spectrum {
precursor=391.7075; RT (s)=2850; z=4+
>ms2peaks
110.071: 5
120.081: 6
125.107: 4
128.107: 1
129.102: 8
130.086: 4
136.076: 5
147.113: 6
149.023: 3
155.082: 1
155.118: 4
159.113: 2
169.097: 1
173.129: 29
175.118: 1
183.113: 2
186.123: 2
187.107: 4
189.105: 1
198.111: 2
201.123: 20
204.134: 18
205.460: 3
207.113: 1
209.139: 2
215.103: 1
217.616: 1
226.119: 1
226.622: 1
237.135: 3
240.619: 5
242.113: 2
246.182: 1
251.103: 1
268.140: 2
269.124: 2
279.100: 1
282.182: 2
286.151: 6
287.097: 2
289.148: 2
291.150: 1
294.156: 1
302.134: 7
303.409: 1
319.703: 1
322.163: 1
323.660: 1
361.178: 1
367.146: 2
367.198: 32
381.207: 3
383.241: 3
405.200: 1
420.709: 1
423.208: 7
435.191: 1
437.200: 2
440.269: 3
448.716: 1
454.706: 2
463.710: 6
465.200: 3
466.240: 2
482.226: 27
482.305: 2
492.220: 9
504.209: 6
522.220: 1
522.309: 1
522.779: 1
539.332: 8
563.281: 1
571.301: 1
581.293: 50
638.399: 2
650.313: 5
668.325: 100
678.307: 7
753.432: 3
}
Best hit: ERHPGSFDVVH(cam)VK
Conf.: 70%
Neutral mass: 1562.801 Da
Assignments:
| m/z | ion |
|---|---|
| 110.07 | H immonium |
| 120.08 | F immonium |
| 129.10 | y(1)-H2O |
| 130.09 | y(1)-NH3 |
| 147.11 | y(1) |
| 246.18 | y(2) |
| 268.14 | b(2)-H2O |
| 269.12 | b(2)-NH3 |
| 286.15 | b(2) |
| 289.15 | b(5)^2 |
| 319.70 | y(5)^2 |
| 323.66 | b(6)-H2O^2 |
| 381.21 | y(10)^3 |
| 405.20 | b(3)-H2O |
| 423.21 | b(3) |
| 440.27 | y(3) |
| 454.71 | b(8)-H2O^2 |
| 463.71 | b(8)^2 |
| 522.31 | y(4)-NH3 |
| 522.78 | y(9)^2 |
| 539.33 | y(4) |
| 571.30 | y(10)^2 |
| 638.40 | y(5) |
| 753.43 | y(6) |

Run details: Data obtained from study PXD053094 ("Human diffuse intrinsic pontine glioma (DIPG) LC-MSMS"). Origin (species): Homo sapiens. Sample details: material: anti-Flag immunoprecipitate from whole-cell lysate; extract: Flag affinity pull-down, SDS-PAGE gel bands. Protease: trypsin. MS/MS on Q Exactive HF, fragmentation by HCD.